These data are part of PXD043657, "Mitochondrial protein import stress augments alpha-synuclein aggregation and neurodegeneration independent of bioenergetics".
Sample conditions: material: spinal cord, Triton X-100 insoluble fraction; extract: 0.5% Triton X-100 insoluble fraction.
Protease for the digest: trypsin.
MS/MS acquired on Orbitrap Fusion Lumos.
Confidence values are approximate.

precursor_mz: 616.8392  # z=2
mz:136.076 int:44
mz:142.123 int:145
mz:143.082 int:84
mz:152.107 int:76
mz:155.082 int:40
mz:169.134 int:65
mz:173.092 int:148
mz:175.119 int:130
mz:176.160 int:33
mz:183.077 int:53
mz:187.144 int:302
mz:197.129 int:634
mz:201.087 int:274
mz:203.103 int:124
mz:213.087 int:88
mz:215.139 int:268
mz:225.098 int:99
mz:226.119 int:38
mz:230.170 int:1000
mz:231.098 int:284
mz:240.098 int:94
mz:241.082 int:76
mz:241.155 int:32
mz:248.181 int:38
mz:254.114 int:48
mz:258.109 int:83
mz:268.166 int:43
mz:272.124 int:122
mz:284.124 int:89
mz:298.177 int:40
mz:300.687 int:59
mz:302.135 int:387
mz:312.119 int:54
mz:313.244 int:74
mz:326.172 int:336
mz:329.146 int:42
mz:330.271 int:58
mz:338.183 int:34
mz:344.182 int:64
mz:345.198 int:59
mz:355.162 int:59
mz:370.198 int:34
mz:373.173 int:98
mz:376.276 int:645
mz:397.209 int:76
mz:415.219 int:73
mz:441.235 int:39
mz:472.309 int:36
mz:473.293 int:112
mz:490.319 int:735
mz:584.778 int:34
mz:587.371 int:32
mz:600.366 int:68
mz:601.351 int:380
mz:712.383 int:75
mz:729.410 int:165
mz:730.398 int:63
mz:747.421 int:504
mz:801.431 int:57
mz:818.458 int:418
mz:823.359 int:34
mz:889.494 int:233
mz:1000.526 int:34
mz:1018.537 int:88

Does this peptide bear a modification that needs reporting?
Yes, the peptide has a TMT 6/10/11-plex tag on K9.

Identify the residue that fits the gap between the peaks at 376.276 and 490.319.
Peak-to-peak difference 114.043; matches asparagine (N), residue mass 114.043.

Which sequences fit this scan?
LTEAAEQNK[TMT6plex] (confident, 99%)

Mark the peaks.
230.170: whole tag; 490.319: y2; 376.276: y1; 197.129: b2-18; 747.421: y4; 818.458: y5; 302.135: internal-TEA; 601.351: y3-17; 326.172: b3-18; 187.144: a2; 231.098: internal-TE; 201.087: internal-EA; 215.139: b2; 889.494: y6; 729.410: y4-18; 173.092: internal-EA-28; 203.103: internal-TE-28; 272.124: internal-EAA; 473.293: y2-17; 373.173: internal-TEAA; 240.098: internal-EQ-18; 284.124: internal-TEA-18; 1018.537: y7; 213.087: internal-TE-18; 143.082: internal-AA; 258.109: internal-EQ; 397.209: b4-18; 415.219: b4; 600.366: y3-18; 344.182: b3; 730.398: y4-17; 801.431: y5-17; 183.077: internal-EA-18; 254.114: internal-EAA-18; 329.146: internal-AEQ; 472.309: y2-18; 1000.526: y7-18

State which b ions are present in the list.
b2, b3 and b4.

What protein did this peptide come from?
Neurofilament medium polypeptide (Nefm, P08553), residues 297 to 305.